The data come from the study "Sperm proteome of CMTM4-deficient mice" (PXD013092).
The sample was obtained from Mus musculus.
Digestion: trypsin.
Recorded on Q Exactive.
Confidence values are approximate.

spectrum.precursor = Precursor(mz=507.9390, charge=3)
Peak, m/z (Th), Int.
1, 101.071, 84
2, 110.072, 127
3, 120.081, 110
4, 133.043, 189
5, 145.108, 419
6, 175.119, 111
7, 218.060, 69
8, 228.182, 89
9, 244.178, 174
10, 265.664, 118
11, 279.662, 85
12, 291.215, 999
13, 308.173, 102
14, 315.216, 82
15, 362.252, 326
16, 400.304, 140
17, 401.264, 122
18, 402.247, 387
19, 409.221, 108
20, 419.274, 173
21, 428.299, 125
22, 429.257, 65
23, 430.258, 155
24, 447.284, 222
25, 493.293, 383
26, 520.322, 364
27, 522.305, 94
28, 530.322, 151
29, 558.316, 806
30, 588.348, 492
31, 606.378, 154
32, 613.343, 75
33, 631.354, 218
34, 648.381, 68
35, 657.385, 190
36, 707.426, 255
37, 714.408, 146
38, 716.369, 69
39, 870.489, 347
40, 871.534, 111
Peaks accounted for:
y1 291.22
y2 419.27
y3 520.32
y4 648.38
b1 244.18
b2 430.26
b3 558.32
b4 657.39
b5 714.41
y2-H2O 401.26
y2-NH3 402.25
y4-NH3 631.35
a3 530.32
int(GC(cam)) 218.06
Imm-Q 101.07
Imm-C(cam) 133.04
tag ion 145.11
First choice: (itraq4)-VWQVGC(cam)QTQK(itraq4) - 0.99
Molecular formula: C61[13C]6H108N18[15N]2O18S | Theoretical neutral mass: 1520.8013 Da | Error: -4.0 ppm | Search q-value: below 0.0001 | From protein: Cilia- and flagella-associated protein 52 (Cfap52, Q5F201) | Position in protein: 443-452 | Protein's organism: Mus musculus | Neutral mass: 1520.795 Da | Stretches of unproven order: none